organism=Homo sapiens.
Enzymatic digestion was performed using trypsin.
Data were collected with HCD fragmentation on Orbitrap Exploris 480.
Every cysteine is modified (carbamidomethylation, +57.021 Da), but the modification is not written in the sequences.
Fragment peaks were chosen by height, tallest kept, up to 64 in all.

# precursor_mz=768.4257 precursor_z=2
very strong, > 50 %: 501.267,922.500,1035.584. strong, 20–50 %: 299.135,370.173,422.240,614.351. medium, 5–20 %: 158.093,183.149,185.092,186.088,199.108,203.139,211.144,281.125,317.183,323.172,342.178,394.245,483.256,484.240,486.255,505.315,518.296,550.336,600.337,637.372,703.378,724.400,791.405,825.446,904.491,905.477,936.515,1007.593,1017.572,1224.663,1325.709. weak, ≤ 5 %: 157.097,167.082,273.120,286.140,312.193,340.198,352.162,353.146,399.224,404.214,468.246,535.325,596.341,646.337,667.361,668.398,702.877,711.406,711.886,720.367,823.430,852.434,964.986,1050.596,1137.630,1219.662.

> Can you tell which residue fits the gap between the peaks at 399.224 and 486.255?
A residue mass of 87.032, that of serine (S), matches the observed gap of 87.031.

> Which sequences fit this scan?
LPTSSKPPGAVPSNAL - 99%

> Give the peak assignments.
y2 +AL at 203.139, y3 +N at 317.183, y4 +S at 404.214, y5 +P at 501.267, y6 +V at 600.337, y9 +PGA at 825.446, y10 +P at 922.500, y11 +K at 1050.596, y12 +S at 1137.630, y13 +S at 1224.663, y14 +T at 1325.709, y15(2+) +P at 711.886, b2 +LP at 211.144, b3 +T at 312.193, b4 +S at 399.224, b5 +S at 486.255, b6 +K at 614.351, b7 +P at 711.406, b10 +PGA at 936.515, b11 +V at 1035.584, b11(2+) at 518.296, b13 +PS at 1219.662, b14(2+) +N at 667.361, b15(2+) +A at 702.877, y5-H2O at 483.256, y5-NH3 at 484.240, y10-H2O at 904.491, y10-NH3 at 905.477, b5-H2O at 468.246, b6-H2O at 596.341, b11-H2O at 1017.572, a2 at 183.149, a11 at 1007.593, internal PS-CO at 157.097, internal NA-CO at 158.093, internal PS-H2O at 167.082, internal PS at 185.092, internal NA at 186.088, internal PT at 199.108, internal SNA at 273.120, internal PSN-H2O at 281.125, internal PTS at 286.140, internal PSN at 299.135, internal PPGA at 323.172, internal PSNA at 370.173, internal PPGAV at 422.240, b15(2+) M+1 at 703.378

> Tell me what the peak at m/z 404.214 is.
m/z 404.214 represents y4, namely the last 4 residues (SNAL), charge 1+.